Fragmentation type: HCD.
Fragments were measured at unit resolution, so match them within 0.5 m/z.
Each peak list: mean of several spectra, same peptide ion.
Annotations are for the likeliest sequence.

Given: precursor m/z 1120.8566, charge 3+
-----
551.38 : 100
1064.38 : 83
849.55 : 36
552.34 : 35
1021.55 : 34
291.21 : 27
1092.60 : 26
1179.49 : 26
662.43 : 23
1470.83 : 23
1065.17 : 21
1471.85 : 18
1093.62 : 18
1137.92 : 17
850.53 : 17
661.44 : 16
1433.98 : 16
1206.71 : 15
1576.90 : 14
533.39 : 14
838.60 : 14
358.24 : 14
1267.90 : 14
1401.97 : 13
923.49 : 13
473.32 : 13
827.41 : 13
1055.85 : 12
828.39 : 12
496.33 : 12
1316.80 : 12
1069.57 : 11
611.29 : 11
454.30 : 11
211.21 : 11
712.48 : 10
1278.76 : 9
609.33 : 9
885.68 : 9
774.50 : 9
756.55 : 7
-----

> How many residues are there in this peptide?
The peptide is 30 residues long.

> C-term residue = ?
Lysine, K.

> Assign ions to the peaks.
| m/z | ion |
|---|---|
| 291.21 | y3 +SGK |
| 454.30 | y4 +Y |
| 551.38 | y5 +P |
| 849.55 | y8 +GIQ |
| 1021.55 | y10 +GD |
| 1092.60 | y11 +A |
| 1470.83 | y14 +HQL |
| 885.68 | y17^2+ +DAI |
| 1064.38 | y20^2+ +PIF |
| 1137.92 | y21^2+ +M(ox) |
| 1267.90 | y23^2+ +IF |
| 496.33 | b4 |
| 611.29 | b5 +D |
| 712.48 | b6 +T |
| 827.41 | b7 +D |
| 533.39 | y5-H2O |
| 661.44 | y6-H2O |
| 662.43 | y6-NH3 |
| 774.50 | y7-H2O |
| 923.49 | b8-NH3 |
| 1069.57 | b18-H2O^2+ or b9-H2O |
| 552.34 | y5 iso1 |
| 850.53 | y8 iso1 |
| 1093.62 | y11 iso1 |
| 1471.85 | y14 iso1 |

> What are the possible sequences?
1) MSNYDTDIFM(ox)PIFDAIHQLAGDGIQPYSGK [0.99]

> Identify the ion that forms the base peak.
Peak m/z 551.38 -> y5: the last 5 residues (PYSGK), charge 1+.

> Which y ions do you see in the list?
y3, y4, y5, y8, y10, y11, y14, y17, y20, y21 and y23.

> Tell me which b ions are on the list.
b4, b5, b6 and b7.